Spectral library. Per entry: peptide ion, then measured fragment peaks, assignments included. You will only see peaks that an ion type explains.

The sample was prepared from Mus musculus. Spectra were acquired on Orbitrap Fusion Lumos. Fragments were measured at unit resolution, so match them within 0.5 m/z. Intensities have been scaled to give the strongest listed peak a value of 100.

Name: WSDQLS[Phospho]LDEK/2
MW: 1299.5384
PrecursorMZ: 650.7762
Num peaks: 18
129.10 56 y1-H2O+
130.13 100 y1-NH3+
147.18 60 y1+
274.10 21 b2+
276.14 52 y2+
389.18 32 b3+
391.17 45 y3+
500.26 21 b4-NH3+
504.33 30 y4+
573.29 55 y5-H3PO4+
574.33 26 y5-H3PO4+ M+1
671.22 24 y5+
686.38 62 y6-H3PO4+
687.41 23 y6-H3PO4+ M+1
797.44 39 b6+
929.45 42 y8-H3PO4+
1016.53 60 y9-H3PO4+
1017.54 28 y9-H3PO4+ M+1
How sure: confident, 99%

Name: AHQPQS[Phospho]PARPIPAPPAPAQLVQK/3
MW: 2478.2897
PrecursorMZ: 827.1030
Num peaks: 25
129.13 14 y1-H2O+
147.13 11 y1+
169.14 8 b3++
181.13 17 a2+
209.18 100 b2+
257.19 15 y2-H2O+
258.19 21 y2-NH3+
275.20 12 y2+
319.16 15 b3-H2O+
337.18 73 b3+
374.24 11 y3+
434.25 7 b4+
476.35 8 y9++
562.32 10 b5+
631.37 8 b6-H3PO4+
716.34 9 b13++ or b14-H3PO4++
783.58 16 y7+
784.53 10 y7+ M+1
799.95 7 b16-H3PO4++
910.72 9 y18-H3PO4++
951.68 10 y9+
952.68 7 y9+ M+1
1048.72 24 y10+
1049.65 14 y10+ M+1
1262.82 9 b12-H3PO4+
How sure: confident, 99%

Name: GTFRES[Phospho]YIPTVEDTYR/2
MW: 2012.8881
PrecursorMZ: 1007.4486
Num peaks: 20
136.08 13 Y immonium
175.06 23 y1+
321.16 6 y2-NH3+
338.22 6 y2+
439.23 29 y3+
440.15 9 y3+ M+1
462.20 8 b4+
554.31 11 y4+
563.27 8 a5+
660.33 8 b6-H3PO4+
782.50 6 y6+
823.42 9 b7-H3PO4+
883.44 5 y7+
936.56 23 b8-H3PO4+
937.49 5 b8-H3PO4+ M+1
958.63 100 precursor-H3PO4++
980.51 34 y8+
981.56 14 y8+ M+1
1093.63 7 y9+
1256.59 8 y10+
How sure: probable, 95%